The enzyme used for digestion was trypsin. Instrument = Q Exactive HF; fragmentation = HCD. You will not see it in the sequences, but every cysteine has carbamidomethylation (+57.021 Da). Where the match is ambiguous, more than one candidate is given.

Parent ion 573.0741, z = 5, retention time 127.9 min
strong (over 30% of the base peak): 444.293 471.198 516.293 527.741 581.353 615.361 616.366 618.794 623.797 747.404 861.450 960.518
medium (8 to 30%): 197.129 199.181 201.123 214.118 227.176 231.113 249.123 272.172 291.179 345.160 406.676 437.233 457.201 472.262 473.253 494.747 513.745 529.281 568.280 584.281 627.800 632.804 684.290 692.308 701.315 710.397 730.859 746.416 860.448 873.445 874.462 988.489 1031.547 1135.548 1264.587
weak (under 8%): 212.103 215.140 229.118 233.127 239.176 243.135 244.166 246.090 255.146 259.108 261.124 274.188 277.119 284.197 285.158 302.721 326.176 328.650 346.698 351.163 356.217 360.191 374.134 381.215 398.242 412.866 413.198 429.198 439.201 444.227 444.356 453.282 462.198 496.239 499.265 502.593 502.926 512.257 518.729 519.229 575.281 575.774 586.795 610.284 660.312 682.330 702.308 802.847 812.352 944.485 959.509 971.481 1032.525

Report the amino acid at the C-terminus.
Arginine (R)

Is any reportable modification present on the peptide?
Yes, oxidation on M1 and oxidation on M11.

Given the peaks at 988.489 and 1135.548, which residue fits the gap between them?
The gap comes to 147.059. The residue that fits is phenylalanine (F), residue mass 147.068.

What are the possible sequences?
M[+15.9949]NREHQELLSM[+15.9949]PVEFDYEHGLVR 99%

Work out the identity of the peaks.
b7++ (471.20); b10-H2O++ (618.79); b8++ (527.74); y5 (581.35); y4 (444.29); y10-H2O++ (623.80); b9++ (584.28); internal LL-CO (199.18); y6 (710.40); y8 (988.49); b6++ (406.68); internal EF-CO (249.12); y5++ (291.18); y7 (873.45); b10++ (627.80); y10++ (632.80); b5 (684.29); internal LL (227.18); b11-H2O++ (692.31); y9++ (568.28); internal PV (197.13); internal LS (201.12); y8++ (494.75); y7++ (437.23); y9 (1135.55); b11++ (701.32); y10 (1264.59); y12++ (730.86); y2 (274.19); internal EF-H2O (259.11); internal EL-CO (215.14); b8-NH3++ (519.23); internal VE (229.12); y6-H2O++ (346.70); b9-H2O++ (575.28); y11++ (682.33); b8-H2O++ (518.73); b9-NH3++ (575.77); internal EF (277.12); b6 (812.35); b7-H2O++ (462.20); internal ELL (356.22); internal EL (243.14)

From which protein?
Vitellogenin-6 (vit-6, P18948, Caenorhabditis elegans), residues 111 to 133.